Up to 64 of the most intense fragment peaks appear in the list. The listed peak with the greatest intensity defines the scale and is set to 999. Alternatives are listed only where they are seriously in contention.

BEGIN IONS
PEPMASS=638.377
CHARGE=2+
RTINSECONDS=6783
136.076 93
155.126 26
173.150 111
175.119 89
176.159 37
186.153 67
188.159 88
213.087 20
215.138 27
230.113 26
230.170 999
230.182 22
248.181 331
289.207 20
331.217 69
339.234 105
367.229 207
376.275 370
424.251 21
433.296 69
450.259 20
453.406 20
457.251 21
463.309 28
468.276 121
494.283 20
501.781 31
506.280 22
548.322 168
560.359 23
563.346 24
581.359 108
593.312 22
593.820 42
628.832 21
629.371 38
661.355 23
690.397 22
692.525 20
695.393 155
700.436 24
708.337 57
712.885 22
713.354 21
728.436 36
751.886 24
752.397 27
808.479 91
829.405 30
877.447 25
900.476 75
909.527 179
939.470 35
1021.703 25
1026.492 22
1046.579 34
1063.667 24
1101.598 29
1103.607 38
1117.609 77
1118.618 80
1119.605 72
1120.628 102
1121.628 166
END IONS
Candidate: [+229.1629]-HTLFGDK[+229.1629]
Confidence in the match: 95%
Theoretical neutral mass: 1274.7389 Da | Backbone bonds with an ion: 5 of 6 | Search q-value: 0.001 | Observed mass: 1274.739 Da | Termini: one end was not made by the enzyme
Peak identities: 230.170 [whole tag] | 376.275 [y1] | 367.229 [b1] | 909.527 [y6] | 548.322 [y3] | 695.393 [y4] | 468.276 [b2] | 581.359 [b3] | 339.234 [a1] | 808.479 [y5] | 900.476 [b6] | 629.371 [precursor-H2O^2] | 728.436 [b4] | 700.436 [a4] | 563.346 [b3-H2O] | 450.259 [b2-H2O]

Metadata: The sample was sourced from Homo sapiens. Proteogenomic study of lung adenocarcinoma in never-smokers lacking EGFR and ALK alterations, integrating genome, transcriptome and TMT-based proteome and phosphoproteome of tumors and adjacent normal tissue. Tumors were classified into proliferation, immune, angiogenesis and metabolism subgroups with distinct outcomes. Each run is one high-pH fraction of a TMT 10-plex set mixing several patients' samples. Conditions of this sample: material: lung tissue; clinical group: never-smoker lung adenocarcinoma without EGFR or ALK alteration; extract: tryptic peptides, high-pH reversed-phase fraction, global proteome; fraction: 14. Proteolysis was carried out with trypsin. Instrument and fragmentation method: Q Exactive, HCD.